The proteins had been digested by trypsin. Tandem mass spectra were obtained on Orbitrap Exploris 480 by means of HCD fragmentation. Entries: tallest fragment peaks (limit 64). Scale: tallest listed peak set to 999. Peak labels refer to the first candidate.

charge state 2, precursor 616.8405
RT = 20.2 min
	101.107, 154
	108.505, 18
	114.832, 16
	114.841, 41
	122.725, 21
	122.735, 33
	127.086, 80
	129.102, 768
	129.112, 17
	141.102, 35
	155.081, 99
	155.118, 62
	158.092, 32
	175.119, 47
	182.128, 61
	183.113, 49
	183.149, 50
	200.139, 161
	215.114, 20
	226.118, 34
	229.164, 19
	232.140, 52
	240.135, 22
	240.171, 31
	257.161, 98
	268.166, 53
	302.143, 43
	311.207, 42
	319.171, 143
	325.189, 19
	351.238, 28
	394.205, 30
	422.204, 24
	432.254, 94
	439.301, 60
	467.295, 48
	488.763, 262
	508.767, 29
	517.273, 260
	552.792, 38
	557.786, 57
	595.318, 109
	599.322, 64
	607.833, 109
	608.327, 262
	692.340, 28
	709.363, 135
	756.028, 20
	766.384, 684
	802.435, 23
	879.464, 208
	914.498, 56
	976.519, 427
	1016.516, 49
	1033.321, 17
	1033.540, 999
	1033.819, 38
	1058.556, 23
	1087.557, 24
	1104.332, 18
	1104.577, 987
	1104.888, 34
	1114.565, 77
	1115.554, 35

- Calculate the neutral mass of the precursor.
  1231.666 Da, where the mass equals 2 times (m/z − 1.00728).

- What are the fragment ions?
  y1 +R 175.119, y2 +G 232.140, y3 +S 319.171, y4 +L 432.254, y5 +Y 595.318, y6 +N 709.363, y7 +G 766.384, y8 +L 879.464, y9 +P 976.519, y9++ 488.763, y10 +G 1033.540, y10++ 517.273, y11 +A 1104.577, y11++ 552.792, b2 +KA 200.139, b3 +G 257.161, b5 +PL 467.295, b11 1058.556, y1-NH3 158.092, y2-NH3 215.114, y3-NH3 302.143, y6-NH3 692.340, y10-NH3 1016.516, y11-NH3 1087.557, b2-H2O 182.128, b2-NH3 183.113, b3-NH3 240.135, a1 101.107, a3 229.164, a5 439.301, precursor-H2O++ 607.833, precursor-NH3++ 608.327, int GP-CO 127.086, int GP 155.081, int AGP 226.118, int GPL 268.166, int GPLG 325.189, R immonium 129.112

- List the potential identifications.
  * KAGPLGNYLSGR: 99%